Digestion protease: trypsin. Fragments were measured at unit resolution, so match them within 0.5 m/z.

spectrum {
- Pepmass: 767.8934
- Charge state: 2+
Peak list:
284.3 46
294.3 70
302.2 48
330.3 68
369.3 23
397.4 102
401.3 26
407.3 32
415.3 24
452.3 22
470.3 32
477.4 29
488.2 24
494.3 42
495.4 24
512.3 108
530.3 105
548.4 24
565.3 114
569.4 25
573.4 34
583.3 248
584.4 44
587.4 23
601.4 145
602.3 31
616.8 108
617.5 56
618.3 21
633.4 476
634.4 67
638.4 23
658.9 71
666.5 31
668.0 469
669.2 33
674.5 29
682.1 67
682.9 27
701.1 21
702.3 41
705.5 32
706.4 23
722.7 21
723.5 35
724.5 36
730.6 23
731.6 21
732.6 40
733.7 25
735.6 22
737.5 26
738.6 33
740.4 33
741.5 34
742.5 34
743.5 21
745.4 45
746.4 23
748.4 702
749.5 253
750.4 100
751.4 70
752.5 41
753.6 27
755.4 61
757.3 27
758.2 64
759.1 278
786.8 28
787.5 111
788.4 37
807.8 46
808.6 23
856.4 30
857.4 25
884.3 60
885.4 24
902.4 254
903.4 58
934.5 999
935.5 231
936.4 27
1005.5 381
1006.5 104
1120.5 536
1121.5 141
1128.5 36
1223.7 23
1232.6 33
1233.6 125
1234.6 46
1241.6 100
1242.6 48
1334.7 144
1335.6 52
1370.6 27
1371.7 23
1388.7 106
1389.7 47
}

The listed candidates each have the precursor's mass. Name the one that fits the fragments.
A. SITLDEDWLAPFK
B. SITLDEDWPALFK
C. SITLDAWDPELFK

C, SITLDAWDPELFK. Ion types: b and y; matched: 14 for A, 16 for B and 21 for C.

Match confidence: very high, 99%
Fragment ions: 294.3 [y2], 302.2 [b3], 397.4 [b4-H2O], 407.3 [y3], 415.3 [b4], 512.3 [b5-H2O], 530.3 [b5], 583.3 [b6-H2O], 584.4 [b6-H2O isotope], 601.4 [b6], 602.3 [b6 isotope], 633.4 [y5], 634.4 [y5 isotope], 668.0 [y11²⁺], 748.4 [y6], 749.5 [y6 isotope], 759.1 [prec-H2O²⁺], 787.5 [b7], 788.4 [b7 isotope], 902.4 [b8], 903.4 [b8 isotope], 934.5 [y7], 935.5 [y7 isotope], 1005.5 [y8], 1006.5 [y8 isotope], 1120.5 [y9], 1121.5 [y9 isotope], 1128.5 [b10], 1223.7 [b11-H2O], 1233.6 [y10], 1234.6 [y10 isotope], 1241.6 [b11], 1242.6 [b11 isotope], 1334.7 [y11], 1335.6 [y11 isotope], 1370.6 [b12-H2O], 1371.7 [b12-H2O isotope], 1388.7 [b12], 1389.7 [b12 isotope]